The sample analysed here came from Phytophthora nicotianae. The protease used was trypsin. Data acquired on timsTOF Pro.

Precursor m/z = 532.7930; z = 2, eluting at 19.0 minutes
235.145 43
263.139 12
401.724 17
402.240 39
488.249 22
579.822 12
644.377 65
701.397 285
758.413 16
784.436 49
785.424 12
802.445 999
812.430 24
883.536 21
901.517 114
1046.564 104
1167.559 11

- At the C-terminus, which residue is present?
  R = arginine.

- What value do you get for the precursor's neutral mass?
  1063.571 Da, obtained as 2 × (m/z − 1.00728).

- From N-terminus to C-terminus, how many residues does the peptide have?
  9 residues.

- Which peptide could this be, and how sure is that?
    YVTGIENIR (99%)

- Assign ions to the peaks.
  235.145 (a2+), 263.139 (b2+), 401.724 (y7++), 402.240 (y3+), 644.377 (y5+), 701.397 (y6+), 784.436 (y7-H2O+), 785.424 (y7-NH3+), 802.445 (y7+), 901.517 (y8+)